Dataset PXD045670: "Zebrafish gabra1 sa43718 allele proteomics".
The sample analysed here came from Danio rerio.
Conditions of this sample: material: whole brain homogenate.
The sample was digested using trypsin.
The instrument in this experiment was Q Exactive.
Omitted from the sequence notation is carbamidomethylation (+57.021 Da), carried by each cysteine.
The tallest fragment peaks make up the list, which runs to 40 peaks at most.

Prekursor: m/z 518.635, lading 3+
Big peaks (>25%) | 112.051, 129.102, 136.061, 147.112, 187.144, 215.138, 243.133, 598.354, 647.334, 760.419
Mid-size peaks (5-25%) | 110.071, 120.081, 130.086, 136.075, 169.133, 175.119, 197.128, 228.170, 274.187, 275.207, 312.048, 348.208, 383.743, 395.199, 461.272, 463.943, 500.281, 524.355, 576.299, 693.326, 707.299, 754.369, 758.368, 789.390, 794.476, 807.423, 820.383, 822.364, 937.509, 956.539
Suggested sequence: LEVKQPVIADADKK 99%
Modifications: none
Calculated mass: 1552.8825 Da
Share of listed intensity explained: 48%
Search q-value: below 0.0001
Source protein: Myosin-binding protein H (mybphb, A6H8Q3)
Location: 516-529
Organism: Danio rerio
Precursor neutral mass: 1552.883 Da
Peak identities:
ion	m/z
y1-H2O	129.10
y1-NH3	130.09
y1	147.11
a2	215.14
b2	243.13
y2	275.21
b6 2+	348.21
y4	461.27
y5	576.30
b5	598.35
y6	647.33
y7	760.42
b7	794.48
y9	956.54